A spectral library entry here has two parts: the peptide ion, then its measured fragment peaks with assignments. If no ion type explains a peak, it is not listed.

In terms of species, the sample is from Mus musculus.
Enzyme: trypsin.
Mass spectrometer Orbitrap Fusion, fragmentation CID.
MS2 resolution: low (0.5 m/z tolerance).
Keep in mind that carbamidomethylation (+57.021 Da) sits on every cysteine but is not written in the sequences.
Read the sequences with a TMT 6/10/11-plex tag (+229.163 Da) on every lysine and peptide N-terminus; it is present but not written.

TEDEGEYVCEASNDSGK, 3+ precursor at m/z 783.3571
376.35: 17 <y1>
433.38: 53 <y2>
434.37: 4 <y2 13C>
454.42: 4 <y7²⁺>
460.45: 7 <b2>
502.44: 9 <y3-H2O>
520.37: 53 <y3>
521.39: 6 <y3 13C>
576.98: 13 <b8²⁺>
599.01: 5 <y9²⁺>
617.40: 7 <y4-H2O>
635.51: 39 <y4>
636.61: 5 <y4 13C>
704.44: 8 <b4>
721.25: 15 <y11-H2O²⁺ or b10²⁺>
732.37: 11 <y5-NH3>
749.50: 31 <y5>
756.83: 22 <b11²⁺>
800.49: 13 <b12²⁺>
818.56: 5 <y6-H2O>
819.58: 18 <y6-NH3>
820.61: 4 <y6-NH3 13C>
836.60: 44 <y6>
837.58: 7 <y6 13C>
890.45: 41 <b6>
891.43: 9 <b6 13C>
906.22: 5 <b14-H2O²⁺>
907.69: 14 <y7>
915.12: 17 <b14²⁺>
949.79: 8 <b15-H2O²⁺>
958.50: 21 <b15²⁺>
987.29: 4 <b16²⁺>
1036.67: 5 <y8>
1053.60: 38 <b7>
1054.65: 8 <b7 13C>
1134.65: 5 <b8-H2O>
1152.71: 100 <b8>
1153.73: 12 <b8 13C>
1179.72: 7 <y9-NH3>
1196.72: 12 <y9>
1312.78: 11 <b9>
1441.84: 12 <b10>
1512.81: 5 <b11>
P(correct): 99%

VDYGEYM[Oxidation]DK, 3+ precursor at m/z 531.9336
319.74: 10 <y3²⁺>
376.46: 32 <y1>
401.54: 34 <y4²⁺>
444.51: 4 <b2>
473.41: 4 <y2-H2O>
478.78: 10 <b6²⁺>
491.41: 100 <y2>
492.35: 28 <y2 13C>
552.41: 23 <b7²⁺>
633.50: 4 <y8²⁺>
638.41: 47 <y3>
639.37: 16 <y3 13C>
664.52: 15 <b4>
793.55: 79 <b5>
938.61: 5 <b6-H2O>
939.57: 3 <b6-H2O 13C>
956.56: 28 <b6>
P(correct): 99%

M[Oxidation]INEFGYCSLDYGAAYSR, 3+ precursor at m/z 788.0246
262.36: 17 <y2>
425.36: 80 <y3>
496.34: 79 <y4>
497.14: 13 <y4 13C>
567.48: 48 <y5>
624.41: 98 <y6>
625.50: 12 <y6 13C>
722.10: 26 <b10-H2O²⁺>
730.99: 20 <b10²⁺>
733.52: 38 <b4>
870.00: 34 <b12²⁺>
880.55: 60 <b5>
898.49: 86 <b13²⁺>
902.52: 65 <y8>
903.41: 18 <y8 13C>
925.10: 11 <b14-H2O²⁺>
933.92: 31 <b14²⁺>
969.60: 100 <b15²⁺>
1051.27: 52 <b16²⁺>
1100.72: 63 <b7>
1260.75: 24 <b8>
P(correct): 99%